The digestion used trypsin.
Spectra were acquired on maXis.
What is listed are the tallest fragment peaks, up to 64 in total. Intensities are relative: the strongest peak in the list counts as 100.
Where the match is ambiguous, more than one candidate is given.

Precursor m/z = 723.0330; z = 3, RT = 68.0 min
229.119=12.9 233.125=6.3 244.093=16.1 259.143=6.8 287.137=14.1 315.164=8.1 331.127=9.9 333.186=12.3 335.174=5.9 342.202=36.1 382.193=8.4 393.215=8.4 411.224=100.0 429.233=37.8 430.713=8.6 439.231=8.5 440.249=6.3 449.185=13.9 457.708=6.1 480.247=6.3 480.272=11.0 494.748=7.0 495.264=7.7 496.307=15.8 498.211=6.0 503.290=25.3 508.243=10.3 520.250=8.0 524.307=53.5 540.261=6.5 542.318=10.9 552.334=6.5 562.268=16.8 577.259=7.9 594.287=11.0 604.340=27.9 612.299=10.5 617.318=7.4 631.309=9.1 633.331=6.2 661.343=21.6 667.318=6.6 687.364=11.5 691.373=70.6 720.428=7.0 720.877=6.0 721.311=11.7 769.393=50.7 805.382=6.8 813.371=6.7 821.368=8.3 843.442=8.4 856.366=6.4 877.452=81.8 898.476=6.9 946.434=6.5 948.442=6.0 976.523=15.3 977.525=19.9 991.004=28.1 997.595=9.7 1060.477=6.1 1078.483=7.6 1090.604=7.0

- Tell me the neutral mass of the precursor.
  Taking the proton mass 1.00728 off the m/z and then multiplying by 3 gives 2166.077 Da.

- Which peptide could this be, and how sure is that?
  GGEVSSIPYGMIVWSTGIGTR (very strong, 99%)

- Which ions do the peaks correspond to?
  b3 244.09
y2-NH3 259.14
y3 333.19
y8-NH3²⁺ 430.71
y8²⁺ 439.23
int(PYGM) 449.19
y9-NH3²⁺ 480.25
y5 503.29
int(PYGMI) 562.27
y6 604.34
b7-H2O 612.30
y7 691.37
y13²⁺ 720.88
y14²⁺ 769.39
y8 877.45
y9 976.52
b11-H2O 1060.48
b11 1078.48

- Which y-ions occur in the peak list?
  y3, y5, y6, y7, y8, y9, y13 and y14.

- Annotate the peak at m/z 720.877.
  That's y13²⁺ at m/z 720.877, in other words the last 13 residues (YGMIVWSTGIGTR), charge 2+.

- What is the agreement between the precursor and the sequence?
  Referenced to the computed m/z of 723.0333, the error is -0.4 ppm.